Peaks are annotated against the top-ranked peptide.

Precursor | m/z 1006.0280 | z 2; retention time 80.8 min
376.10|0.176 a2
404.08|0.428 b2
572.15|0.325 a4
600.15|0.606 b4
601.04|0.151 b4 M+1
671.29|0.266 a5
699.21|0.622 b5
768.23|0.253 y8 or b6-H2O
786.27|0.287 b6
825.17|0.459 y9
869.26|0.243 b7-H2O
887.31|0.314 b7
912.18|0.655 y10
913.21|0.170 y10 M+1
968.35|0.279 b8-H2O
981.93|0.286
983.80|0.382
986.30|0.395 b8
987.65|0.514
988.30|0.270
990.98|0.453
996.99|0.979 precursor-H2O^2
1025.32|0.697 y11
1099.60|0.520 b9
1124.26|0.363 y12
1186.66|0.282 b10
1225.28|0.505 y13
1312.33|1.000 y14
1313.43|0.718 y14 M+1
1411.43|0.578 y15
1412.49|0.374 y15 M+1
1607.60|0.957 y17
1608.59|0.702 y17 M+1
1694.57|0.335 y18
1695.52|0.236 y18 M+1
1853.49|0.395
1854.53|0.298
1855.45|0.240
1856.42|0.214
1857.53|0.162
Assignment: [TMT6plex]-SSPVVSTVLSGSSGSSSTR
Match probability: 99%
Mods: a TMT 6/10/11-plex tag on the N-terminus | Formula: C79[13C]4H144N23[15N]O33 | Precursor mass error: -0.9 ppm | Explained intensity: 81% | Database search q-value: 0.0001 | Protein: Protein transport protein Sec24B (SEC24B, O95487) | Location: 310-328 | Organism: Homo sapiens | Residues the ladder does not order: P3-V4, G11-R19

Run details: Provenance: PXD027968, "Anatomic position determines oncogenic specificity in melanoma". Sample: Homo sapiens. Experimental condition: strain: WM3918; material: melanoma cells; genotype: CRKL overexpression; extract: anti-V5 immunoprecipitation; multiplexed groups: V5-tagged CRKL bait (6 replicates) and untagged CRKL control (5 replicates). Digestion protease: trypsin. Run on Orbitrap Fusion Lumos, fragmented with CID. Expect fragment mass errors of up to 0.5 m/z.